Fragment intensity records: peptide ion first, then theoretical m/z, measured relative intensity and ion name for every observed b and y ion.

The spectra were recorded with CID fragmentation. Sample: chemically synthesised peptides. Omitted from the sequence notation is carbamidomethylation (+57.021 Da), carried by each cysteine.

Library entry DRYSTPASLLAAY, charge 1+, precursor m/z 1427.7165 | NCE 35
805.445;0.010 (y8)
991.484;0.010 (b9)
1104.568;0.020 (b10)
1175.605;0.040 (b11)
1246.643;0.110 (b12)
1312.690;1.000 (y12)

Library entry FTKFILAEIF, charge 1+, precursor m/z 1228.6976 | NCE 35
637.371;0.050 (b5)
705.418;0.010 (y6)
750.455;0.090 (b6)
821.492;0.130 (b7)
852.487;0.010 (y7)
950.535;0.360 (b8)
980.582;0.020 (y8)
1063.619;1.000 (b9)
1081.629;0.040 (y9)

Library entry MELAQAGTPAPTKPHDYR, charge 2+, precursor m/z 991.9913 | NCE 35
338.182;0.390 (y2)
374.174;0.040 (b3)
445.212;0.020 (b4)
453.209;0.030 (y3)
573.270;0.040 (b5)
590.268;0.020 (y4)
591.307;0.020 (y10²⁺)
641.831;0.010 (y11²⁺)
644.307;0.040 (b6)
670.341;0.030 (y12²⁺)
687.321;0.590 (y5)
697.361;0.010 (b14²⁺)
701.329;0.010 (b7)
705.860;0.050 (y13²⁺)
769.889;0.040 (y14²⁺)
802.376;0.080 (b8)
805.408;0.060 (y15²⁺)
815.416;0.060 (y6)
823.404;0.020 (b16²⁺)
861.950;0.190 (y16²⁺)
899.429;0.010 (b9)
916.464;0.020 (y7)
926.471;0.010 (y17²⁺)
970.466;0.160 (b10)
1013.516;0.380 (y8)
1084.553;0.030 (y9)
1168.567;0.010 (b12)
1181.606;1.000 (y10)
1282.654;0.110 (y11)
1296.662;0.080 (b13)
1339.675;0.320 (y12)
1393.714;0.020 (b14)
1410.712;0.180 (y13)
1530.773;0.040 (b15)
1538.771;0.040 (y14)
1645.800;0.900 (b16)
1808.864;0.040 (b17)

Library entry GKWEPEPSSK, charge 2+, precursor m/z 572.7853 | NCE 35
186.124;0.140 (b2)
234.145;0.010 (y2)
299.653;0.020 (b5²⁺)
372.203;0.150 (b3)
418.230;0.330 (y4)
456.217;0.020 (b8²⁺)
480.227;0.030 (y8²⁺)
501.246;0.350 (b4)
544.275;0.030 (y9²⁺)
547.272;0.020 (y5)
598.298;0.010 (b5)
644.325;1.000 (y6)
727.341;0.220 (b6)
773.368;0.280 (y7)
911.426;0.020 (b8)
959.447;0.810 (y8)
998.458;0.030 (b9)

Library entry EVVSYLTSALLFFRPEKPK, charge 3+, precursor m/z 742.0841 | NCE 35
229.118;0.020 (b2)
328.187;0.020 (b3)
451.266;0.040 (y7²⁺)
524.801;0.050 (y8²⁺)
578.282;0.020 (b5)
581.343;0.050 (y9²⁺)
598.356;0.030 (y5)
637.885;0.140 (y10²⁺)
673.403;0.450 (y11²⁺)
691.366;0.050 (b6)
716.919;0.600 (y12²⁺)
767.443;0.740 (y13²⁺)
792.414;0.040 (b7)
823.985;1.000 (y14²⁺)
862.475;0.020 (b15²⁺)
879.446;0.010 (b8)
901.525;0.020 (y7)
905.517;0.430 (y15²⁺)
949.033;0.750 (y16²⁺)
950.483;0.200 (b9)
991.043;0.050 (b17²⁺)
998.567;0.560 (y17²⁺)
1039.570;0.020 (b18²⁺)
1048.594;0.020 (y8)

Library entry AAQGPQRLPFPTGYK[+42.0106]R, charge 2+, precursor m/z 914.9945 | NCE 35
328.162;0.030 (b4)
345.224;0.030 (y2)
425.214;0.030 (b5)
508.288;0.050 (y3)
533.793;0.040 (b10²⁺)
560.811;0.010 (y9²⁺)
565.309;0.060 (y4)
582.320;0.010 (b11²⁺)
632.844;0.020 (b12²⁺)
638.862;0.050 (y10²⁺)
661.354;0.020 (b13²⁺)
666.357;0.040 (y5)
709.374;0.320 (b7)
742.886;0.060 (b14²⁺)
751.417;0.070 (y12²⁺)
763.410;0.470 (y6)
779.928;0.150 (y13²⁺)
822.458;0.260 (b8)
827.939;0.020 (b15²⁺)
843.957;0.060 (y14²⁺)
879.476;0.070 (y15²⁺)
910.478;0.020 (y7)
1007.531;1.000 (y8)
1066.579;0.540 (b10)
1120.615;0.430 (y9)
1163.632;0.020 (b11)
1264.680;0.070 (b12)
1321.701;0.050 (b13)
1484.765;0.160 (b14)
1501.827;0.100 (y12)
1654.870;0.240 (b15)

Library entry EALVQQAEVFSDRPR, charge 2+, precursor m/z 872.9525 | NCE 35
272.172;0.258 (y2)
314.171;0.097 (b3)
413.239;0.065 (b4)
428.273;1.000 (y3)
438.738;0.065 (y7²⁺)
538.778;0.065 (y9²⁺)
541.298;0.032 (b5)
543.300;0.032 (y4)
602.807;0.065 (y10²⁺)
630.332;0.065 (y5)
666.836;0.097 (y11²⁺)
669.357;0.065 (b6)
716.371;0.161 (y12²⁺)
740.394;0.097 (b7)
772.913;0.161 (y13²⁺)
777.400;0.194 (y6)
808.431;0.936 (y14²⁺)
968.505;0.161 (b9)
1005.511;0.065 (y8)
1076.548;0.129 (y9)
1115.573;0.097 (b10)
1204.607;0.065 (y10)
1317.632;0.161 (b12)
1332.666;0.065 (y11)
1473.733;0.226 (b13)
1570.786;0.032 (b14)

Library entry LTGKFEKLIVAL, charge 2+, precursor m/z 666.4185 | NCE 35
203.139;0.103 (y2)
215.139;0.059 (b2)
272.160;0.044 (b3)
302.207;0.177 (y3)
338.687;0.029 (b6²⁺)
400.255;0.074 (b4)
415.292;0.044 (y4)
459.276;0.162 (b8²⁺)
466.794;0.029 (y8²⁺)
515.818;0.162 (b9²⁺)
528.376;0.103 (y5)
530.842;0.250 (y9²⁺)
547.324;0.177 (b5)
559.353;0.294 (y10²⁺)
565.353;1.000 (b10²⁺)
600.871;0.971 (b11²⁺)
609.876;0.632 (y11²⁺)
656.471;0.250 (y6)
676.366;0.235 (b6)
785.513;0.132 (y7)
804.461;0.118 (b7)
917.545;0.412 (b8)
932.582;0.309 (y8)
1030.630;0.779 (b9)
1060.677;0.103 (y9)
1117.698;0.044 (y10)
1129.698;0.323 (b10)
1200.735;0.044 (b11)

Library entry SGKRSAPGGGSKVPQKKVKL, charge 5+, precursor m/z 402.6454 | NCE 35
145.061;0.010 (b2)
215.132;0.010 (b4²⁺)
244.184;0.020 (y4²⁺)
260.197;0.010 (y2)
280.860;0.020 (y7³⁺)
294.167;0.060 (b6²⁺)
308.231;0.020 (y5²⁺)
313.883;0.020 (y8³⁺)
342.693;0.020 (b7²⁺)
356.581;0.090 (y9³⁺)
357.528;0.020 (b12³⁺)
359.265;0.030 (y3)
371.204;0.020 (b8²⁺)
385.592;0.040 (y10³⁺)
390.551;0.180 (b13³⁺)
420.787;0.330 (y7²⁺)
422.902;0.030 (b14³⁺)
423.606;0.010 (y12³⁺)
428.225;0.060 (b10²⁺)
429.257;0.030 (b4)
442.614;0.020 (y13³⁺)
470.321;0.840 (y8²⁺)
471.741;0.090 (b11²⁺)
474.965;1.000 (y14³⁺)
487.360;0.040 (y4)
508.286;0.040 (b16³⁺)
534.369;0.020 (y9²⁺)
535.789;0.090 (b12²⁺)
550.985;0.010 (b17³⁺)
577.885;0.020 (y10²⁺)
579.688;0.010 (y17³⁺)
584.008;0.030 (b18³⁺)
585.323;0.050 (b13²⁺)
587.326;0.060 (b6)
606.395;0.020 (y11²⁺)
615.455;0.030 (y5)
634.906;0.010 (y12²⁺)
663.417;0.020 (y13²⁺)
697.879;0.020 (b15²⁺)

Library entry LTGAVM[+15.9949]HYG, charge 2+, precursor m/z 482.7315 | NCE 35
215.139;0.270 (b2)
239.103;0.040 (y2)
272.160;0.020 (b3)
311.636;0.030 (y5²⁺)
343.198;0.080 (b4)
363.684;0.010 (b7²⁺)
375.666;0.090 (y7²⁺)
376.162;0.120 (y3)
426.189;0.160 (y8²⁺)
442.266;0.140 (b5)
445.215;0.100 (b8²⁺)
523.197;0.240 (y4)
589.301;0.040 (b6)
622.265;0.260 (y5)
693.302;0.050 (y6)
726.360;0.040 (b7)
750.324;1.000 (y7)
851.372;0.100 (y8)